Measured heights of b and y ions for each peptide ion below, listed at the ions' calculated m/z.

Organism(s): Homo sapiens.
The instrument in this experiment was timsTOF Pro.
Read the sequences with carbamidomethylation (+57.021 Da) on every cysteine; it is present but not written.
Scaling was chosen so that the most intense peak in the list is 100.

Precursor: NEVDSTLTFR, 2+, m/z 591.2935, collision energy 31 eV
244.093		100 (b2)
423.235		90 (y3)
458.188		33 (b4)
536.319		74 (y4)
637.367		79 (y5)
724.399		65 (y6)
839.426		39 (y7)
938.494		31 (y8)
1067.537		65 (y9)

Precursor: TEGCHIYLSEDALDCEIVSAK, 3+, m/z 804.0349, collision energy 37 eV
305.182		45 (y3)
404.250		36 (y4)
517.334		39 (y5)
531.240		40 (b9 2+)
585.209		32 (b5)
595.761		45 (b10 2+)
646.377		35 (y6)
653.274		100 (b11 2+)
688.793		57 (b12 2+)
698.293		47 (b6)
775.374		30 (y14 2+)
802.849		48 (b14 2+)
806.408		64 (y7)
861.356		23 (b7)
921.435		59 (y8)
974.440		26 (b8)
981.977		53 (y17 2+)
1034.519		29 (y9)
1061.472		35 (b9)
1190.515		4 (b10)
1220.583		27 (y11)
1305.542		29 (b11)
1376.579		26 (b12)

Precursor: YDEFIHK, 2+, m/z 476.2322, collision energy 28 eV
284.172		36 (y2)
397.256		38 (y3)
408.140		6 (b3)
544.324		24 (y4)
673.367		32 (y5)
788.394		100 (y6)

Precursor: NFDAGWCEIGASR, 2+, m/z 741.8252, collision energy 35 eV
262.119		79 (b2)
377.146		81 (b3)
390.210		100 (y4)
503.294		57 (y5)
505.204		98 (b5)
632.336		36 (y6)
792.367		82 (y7)
978.446		51 (y8)
1035.468		9 (y9)
1221.532		34 (y11)

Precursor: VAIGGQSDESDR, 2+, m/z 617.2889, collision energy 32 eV
377.178		100 (y3)
621.247		68 (y5)
708.279		70 (y6)
893.360		93 (y8)
944.432		57 (b10)
950.381		59 (y9)
1059.459		74 (b11)
1063.465		43 (y10)

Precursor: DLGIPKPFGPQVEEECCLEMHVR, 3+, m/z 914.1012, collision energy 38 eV
229.118		67 (b2)
286.140		60 (b3)
542.287		21 (y4)
671.329		93 (y5)
681.784		65 (y10 2+)
689.872		100 (b13 2+)
784.413		55 (y6)
925.514		34 (b9)
936.906		68 (y15 2+)
944.444		43 (y7)
1058.966		57 (y17 2+)
1123.014		79 (y18 2+)
1171.540		55 (y19 2+)
1234.058		57 (b21 2+)

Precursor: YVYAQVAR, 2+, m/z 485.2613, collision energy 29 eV
263.139		37 (b2)
473.283		50 (y4)
544.320		60 (y5)
625.298		54 (b5)
707.383		100 (y6)
806.452		27 (y7)

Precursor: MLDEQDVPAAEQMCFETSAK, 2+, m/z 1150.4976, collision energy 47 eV
489.201		40 (b4)
682.341		49 (y6)
732.287		91 (b6)
831.355		69 (b7)
842.371		81 (y7)
1199.525		76 (b11)
1230.513		28 (y10)
1469.640		100 (y13)
1683.735		67 (y15)

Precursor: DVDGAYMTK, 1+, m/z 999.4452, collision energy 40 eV
379.201		100 (y3)
542.264		62 (y4)
670.323		73 (y6)
785.350		33 (y7)
853.340		61 (b8)

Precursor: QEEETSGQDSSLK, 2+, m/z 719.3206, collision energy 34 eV
347.229		83 (y3)
434.261		8 (y4)
516.194		29 (b4)
549.288		88 (y5)
677.346		85 (y6)
734.368		73 (y7)
821.400		58 (y8)
922.448		100 (y9)
1051.490		33 (y10)
1180.533		57 (y11)
1291.528		8 (b12)

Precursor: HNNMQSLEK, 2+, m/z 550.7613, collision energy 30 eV
389.239		96 (y3)
497.193		67 (b4)
604.330		66 (y5)
625.251		56 (b5)
712.283		70 (b6)
735.371		77 (y6)
825.367		80 (b7)
849.413		65 (y7)
954.410		100 (b8)
963.456		99 (y8)